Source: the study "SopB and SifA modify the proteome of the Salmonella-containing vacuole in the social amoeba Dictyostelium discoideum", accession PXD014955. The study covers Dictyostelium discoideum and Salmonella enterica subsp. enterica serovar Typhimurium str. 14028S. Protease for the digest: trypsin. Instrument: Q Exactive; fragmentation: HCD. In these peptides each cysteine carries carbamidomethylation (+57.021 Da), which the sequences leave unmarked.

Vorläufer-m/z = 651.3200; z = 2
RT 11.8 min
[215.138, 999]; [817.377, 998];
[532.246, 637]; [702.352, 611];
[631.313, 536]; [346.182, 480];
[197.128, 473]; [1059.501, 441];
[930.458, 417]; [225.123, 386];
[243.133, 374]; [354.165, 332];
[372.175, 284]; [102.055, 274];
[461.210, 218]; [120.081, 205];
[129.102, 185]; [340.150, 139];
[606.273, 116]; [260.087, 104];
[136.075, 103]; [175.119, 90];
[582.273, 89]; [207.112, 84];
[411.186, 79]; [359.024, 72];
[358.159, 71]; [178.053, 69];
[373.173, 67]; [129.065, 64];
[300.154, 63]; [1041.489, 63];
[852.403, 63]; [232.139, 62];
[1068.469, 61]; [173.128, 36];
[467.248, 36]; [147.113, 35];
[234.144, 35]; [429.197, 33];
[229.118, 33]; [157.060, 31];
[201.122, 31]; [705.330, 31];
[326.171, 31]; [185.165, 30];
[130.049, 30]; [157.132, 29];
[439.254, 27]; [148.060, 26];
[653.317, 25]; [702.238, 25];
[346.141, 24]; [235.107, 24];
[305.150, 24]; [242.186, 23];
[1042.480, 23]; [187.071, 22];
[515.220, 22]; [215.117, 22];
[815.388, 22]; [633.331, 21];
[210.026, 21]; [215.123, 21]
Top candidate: EIEIDAVADNGR
Confidence in the match: confident, 99%
Elemental formula: C53H88N16O22
Monoisotopic mass: 1300.6259 Da
Cleavages seen: 10 of 11
Protein: Multifunctional protein pyr1-3 (pyr1-3, P20054)
Residues: 1151-1162
Species: Dictyostelium discoideum
Annotated peaks: 175.119 y1; 232.139 y2; 346.182 y3; 461.210 y4; 532.246 y5; 631.313 y6; 702.352 y7; 817.377 y8; 930.458 y9; 1059.501 y10; 243.133 b2; 372.175 b3; 515.220 y5-NH3; 1041.489 y10-H2O; 1042.480 y10-NH3; 225.123 b2-H2O; 354.165 b3-H2O; 467.248 b4-H2O; 582.273 b5-H2O; 653.317 b6-H2O; 102.055 a1; 215.138 a2; 187.071 internal-DA; 201.122 internal-ID-CO; 229.118 internal-ID; 300.154 internal-IDA; 340.150 internal-EID-H2O; 358.159 internal-EID; 429.197 internal-EIDA